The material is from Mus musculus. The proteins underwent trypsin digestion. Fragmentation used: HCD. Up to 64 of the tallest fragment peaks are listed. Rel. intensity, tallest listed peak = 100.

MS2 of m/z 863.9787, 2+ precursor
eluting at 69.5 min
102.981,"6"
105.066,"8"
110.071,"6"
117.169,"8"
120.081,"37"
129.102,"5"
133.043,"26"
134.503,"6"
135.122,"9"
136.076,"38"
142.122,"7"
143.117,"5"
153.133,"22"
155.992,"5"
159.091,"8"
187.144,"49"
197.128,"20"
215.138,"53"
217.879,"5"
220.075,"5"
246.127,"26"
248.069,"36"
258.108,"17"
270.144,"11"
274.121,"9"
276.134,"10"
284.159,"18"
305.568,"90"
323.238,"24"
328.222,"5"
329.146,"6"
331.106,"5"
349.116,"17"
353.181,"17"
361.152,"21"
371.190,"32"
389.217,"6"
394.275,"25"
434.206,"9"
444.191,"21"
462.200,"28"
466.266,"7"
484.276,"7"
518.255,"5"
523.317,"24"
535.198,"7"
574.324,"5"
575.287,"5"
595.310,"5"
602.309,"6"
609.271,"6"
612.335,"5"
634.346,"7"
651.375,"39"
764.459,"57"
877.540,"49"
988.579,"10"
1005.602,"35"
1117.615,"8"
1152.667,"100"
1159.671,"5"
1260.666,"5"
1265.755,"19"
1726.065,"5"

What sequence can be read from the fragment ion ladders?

Given a precursor m/z of 863.9787 and a charge of 2+, the neutral mass equals 1725.943 Da.

Start at 19.018 (water plus a proton) and follow the y series from the C-terminus:
y1 153.133: +134.115 = K(+6.02)
y3 323.238: +170.105 = a gap consistent with A + V, or G + L/I
y4 394.275: +71.037 = A
y5 523.317: +129.042 = E
y6 651.375: +128.058 = Q
y7 764.459: +113.084 = L/I
y8 877.540: +113.081 = L/I
y9 1005.602: +128.062 = Q
y10 1152.667: +147.065 = F
y11 1265.755: +113.088 = L/I
Between the last y ion and the whole peptide (MH+): 461.20 = an unassigned stretch

b series, N-terminal end first, starting from the mass of a proton (1.007):
b2 215.138: +214.131 = a gap consistent with L/I + T
b4 462.200: +247.062 = a gap consistent with C(+57.02) + S
b5 575.287: +113.087 = L/I

What the steps support is [214.131][247.062]LFQLLQEA[170.105]K(+6); they leave the rest open. I and L are not distinguished.

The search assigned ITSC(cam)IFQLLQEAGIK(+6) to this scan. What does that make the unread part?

- IT: calculated 214.132, observed 214.131
- SC(cam): calculated 247.063, observed 247.062
- GI: calculated 170.106, observed 170.105
The whole peptide comes to 1725.943 Da, against 1725.943 measured.

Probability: 0.99
Assignments: 120.081 imm(F), 133.043 imm(C(cam)), 135.122 y1-H2O+, 153.133 y1+, 187.144 a2+, 197.128 b2-H2O+, 215.138 b2+, 220.075 internal-SC(cam)-CO, 246.127 internal-C(cam)I-CO, 248.069 internal-SC(cam), 258.108 internal-QE, 274.121 internal-C(cam)I, 276.134 internal-FQ, 284.159 b3-H2O+, 323.238 y3+, 329.146 internal-QEA, 331.106 internal-TSC(cam)-H2O, 349.116 internal-TSC(cam), 353.181 internal-LQE-H2O, 361.152 internal-SC(cam)I, 371.190 internal-LQE, 389.217 internal-IFQ, 394.275 y4+, 434.206 a4+, 444.191 b4-H2O+, 462.200 b4+, 484.276 internal-LLQE, 523.317 y5+, 575.287 b5+, 634.346 y6-NH3+, 651.375 y6+, 764.459 y7+, 877.540 y8+, 988.579 y9-NH3+, 1005.602 y9+, 1152.667 y10+, 1265.755 y11+